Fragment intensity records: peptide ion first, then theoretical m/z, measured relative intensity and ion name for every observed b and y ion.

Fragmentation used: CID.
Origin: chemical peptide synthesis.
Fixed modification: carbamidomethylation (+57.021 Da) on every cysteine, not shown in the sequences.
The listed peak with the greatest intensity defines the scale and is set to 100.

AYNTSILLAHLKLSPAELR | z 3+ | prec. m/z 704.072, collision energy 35
209.126 1 y3++
235.108 4 b2
288.203 9 y2
293.171 1 y5++
349.151 4 b3
393.229 2 y7++
417.246 3 y3
450.198 5 b4
457.277 5 y8++
488.283 4 y4
513.819 10 y9++
537.230 5 b5
582.348 16 y10++
585.336 14 y5
599.335 16 b11++
617.867 25 y11++
650.314 12 b6
663.382 16 b12++
672.367 34 y6
674.409 37 y12++
719.924 6 b13++
730.951 49 y13++
763.398 17 b7
763.440 17 b14++
785.452 18 y7
787.493 53 y14++
831.009 69 y15++
847.485 6 b16++
876.483 12 b8
881.533 54 y16++
912.007 17 b17++
913.547 8 y8
938.554 100 y17++
947.520 12 b9
968.549 5 b18++
1020.086 3 y18++
1026.631 4 y9
1084.579 3 b10
1163.690 1 y10
1197.663 4 b11
1234.727 1 y11
1438.842 1 b13
1460.895 1 y13
1525.874 1 b14
1622.927 1 b15

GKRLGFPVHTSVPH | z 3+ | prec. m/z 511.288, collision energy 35
156.077 26 y1
186.124 1 b2
220.119 1 y4++
228.158 1 b4++
253.130 55 y2
330.203 42 b6++
339.172 70 y6++
342.225 3 b3
352.198 4 y3
378.729 28 b7++
388.706 3 y7++
428.264 70 b8++
437.233 19 y8++
439.230 18 y4
455.309 5 b4
496.793 100 b9++
512.330 1 b5
539.277 5 y10++
540.278 51 y5
547.317 29 b10++
590.833 9 b11++
595.819 5 y11++
640.367 35 b12++
659.399 41 b6
673.870 4 y12++
677.337 35 y6
688.893 87 b13++
756.452 2 b7
776.405 3 y7
855.520 51 b8
873.458 2 y8
992.579 1 b9
1020.526 1 y9
1077.548 1 y10
1093.626 1 b10
1279.727 1 b12

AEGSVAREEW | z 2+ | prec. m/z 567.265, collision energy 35
201.087 20 b2
205.097 48 y1
258.108 11 b3
334.140 3 y2
336.177 1 b7++
345.140 10 b4
395.198 2 y6++
400.698 1 b8++
438.714 1 y7++
444.209 17 b5
463.182 5 y3
465.220 26 b9++
467.225 23 y8++
515.246 6 b6
531.746 8 y9++
619.283 26 y4
671.347 15 b7
690.321 77 y5
789.389 22 y6
800.390 16 b8
876.421 9 y7
929.432 100 b9
933.442 56 y8
1062.485 1 y9

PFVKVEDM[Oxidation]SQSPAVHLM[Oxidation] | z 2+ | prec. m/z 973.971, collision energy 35
279.137 1 y2
344.197 5 b3
416.196 18 y3
472.292 10 b4
481.736 1 b8++
493.242 1 y9++
515.265 4 y4
525.252 1 b9++
571.360 13 b5
586.302 2 y5
589.282 1 b10++
624.273 1 y11++
632.798 1 b11++
681.324 3 b12++
683.354 28 y6
688.795 1 y12++
700.403 11 b6
716.842 4 b13++
738.329 3 y13++
766.377 3 b14++
770.387 30 y7
815.430 100 b7
834.906 22 b15++
851.911 8 y15++
891.448 40 b16++
898.445 27 y8
962.465 5 b8
985.477 9 y9
1049.497 5 b9
1132.513 77 y10
1177.556 13 b10
1247.539 13 y11
1264.588 22 b11
1361.641 2 b12
1376.582 15 y12
1432.678 4 b13
1475.651 11 y13
1531.746 13 b14
1603.745 2 y14
1668.805 2 b15
1702.814 1 y15

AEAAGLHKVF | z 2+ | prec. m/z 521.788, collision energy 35
166.086 11 y1
201.087 14 b2
265.155 11 y2
272.124 10 b3
322.200 2 y5++
343.161 6 b4
350.711 1 y6++
386.229 3 y7++
389.714 17 b8++
393.250 23 y3
400.183 3 b5
421.748 25 y8++
439.248 100 b9++
486.269 12 y9++
513.267 68 b6
530.309 6 y4
643.393 4 y5
650.326 8 b7
700.414 13 y6
771.451 7 y7
778.421 22 b8
842.488 9 y8
877.489 10 b9
971.531 1 y9

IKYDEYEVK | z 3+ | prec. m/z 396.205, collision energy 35
121.597 1 b2++
147.113 7 y1
188.116 1 y3++
203.128 1 b3++
242.186 5 b2
246.181 28 y2
260.642 15 b4++
269.647 12 y4++
325.163 14 b5++
334.169 1 y5++
375.224 26 y3
391.682 1 y6++
405.250 1 b3
520.277 11 b4
537.261 100 y8++
538.287 54 y4
649.319 16 b5
667.330 8 y5
782.357 2 y6
812.383 3 b6
941.425 2 b7
945.420 2 y7

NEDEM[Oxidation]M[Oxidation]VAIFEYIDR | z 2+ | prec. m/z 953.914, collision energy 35
290.146 4 y2
359.120 1 b3
403.230 8 y3
478.248 1 y7++
488.162 2 b4
563.301 1 y9++
566.293 29 y4
635.198 2 b5
695.336 27 y5
710.336 5 y11++
774.857 2 y12++
782.233 6 b6
832.371 7 y13++
842.404 100 y6
881.302 18 b7
896.892 5 y14++
955.488 1 y7
1026.526 57 y8
1065.423 28 b9
1125.594 12 y9
1212.491 9 b10
1272.629 9 y10
1341.534 11 b11
1419.665 8 y11
1504.597 6 b12
1548.707 3 y12
1617.681 6 b13
1663.734 4 y13
1732.708 2 b14

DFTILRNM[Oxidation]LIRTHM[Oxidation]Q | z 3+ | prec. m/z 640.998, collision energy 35
216.089 1 y3++
263.103 7 b2
266.613 1 y4++
294.112 12 y2
344.663 1 y5++
364.150 7 b3
401.205 1 y6++
431.171 3 y3
457.747 2 y7++
477.234 2 b4
531.265 3 y8++
560.795 8 b9++
588.287 5 y9++
590.318 3 b5
617.337 3 b10++
666.337 11 y10++
688.320 8 y5
695.387 5 b11++
722.879 28 y11++
745.911 5 b12++
746.420 8 b6
779.421 27 y12++
801.404 11 y6
814.440 100 b13++
829.945 68 y13++
860.462 4 b7
887.958 68 b14++
903.479 2 y14++
914.488 2 y7
1007.498 2 b8
1061.523 1 y8
1120.582 1 b9
1175.566 1 y9
1233.666 1 b10
1331.667 1 y10
1389.767 1 b11
1444.751 1 y11
1490.815 1 b12